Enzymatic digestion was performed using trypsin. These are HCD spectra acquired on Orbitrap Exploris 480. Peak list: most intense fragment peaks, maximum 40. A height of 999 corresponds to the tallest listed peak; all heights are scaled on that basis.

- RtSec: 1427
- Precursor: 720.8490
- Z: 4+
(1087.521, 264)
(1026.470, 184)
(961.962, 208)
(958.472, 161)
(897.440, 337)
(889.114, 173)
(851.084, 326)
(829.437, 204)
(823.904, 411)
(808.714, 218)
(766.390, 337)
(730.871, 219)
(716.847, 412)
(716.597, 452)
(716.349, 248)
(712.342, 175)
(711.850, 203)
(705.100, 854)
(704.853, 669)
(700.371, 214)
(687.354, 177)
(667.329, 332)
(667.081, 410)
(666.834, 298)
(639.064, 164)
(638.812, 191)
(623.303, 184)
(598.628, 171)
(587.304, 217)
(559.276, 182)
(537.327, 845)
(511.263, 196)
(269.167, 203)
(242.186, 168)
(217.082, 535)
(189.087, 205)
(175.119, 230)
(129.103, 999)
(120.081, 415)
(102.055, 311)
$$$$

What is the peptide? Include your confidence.
SEIKELEEEFDASKQTGSSTM(+15.99)PHKR (confidence 99%)

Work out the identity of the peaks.
102.055  imm(E)
120.081  imm(F)
175.119  y1+
189.087  a2+
217.082  b2+
242.186  IK internal
269.167  y4++
511.263  y14+++
537.327  y4+
559.276  y10++
587.304  b5+
598.628  y16+++
623.303  y11++
666.834  y23++++
667.081  y23++++ isotope
667.329  y5-NH3+
687.354  y12++
704.853  precursor-CH4SO++++
705.100  precursor-CH4SO++++ isotope
716.349  precursor-H2O++++
716.597  precursor-NH3++++
716.847  precursor-NH3++++ isotope
730.871  y13++
766.390  y14++
823.904  y15++
829.437  b7+
851.084  y22+++
897.440  y16++
958.472  b8+
961.962  y17++
1026.470  y18++
1087.521  b9+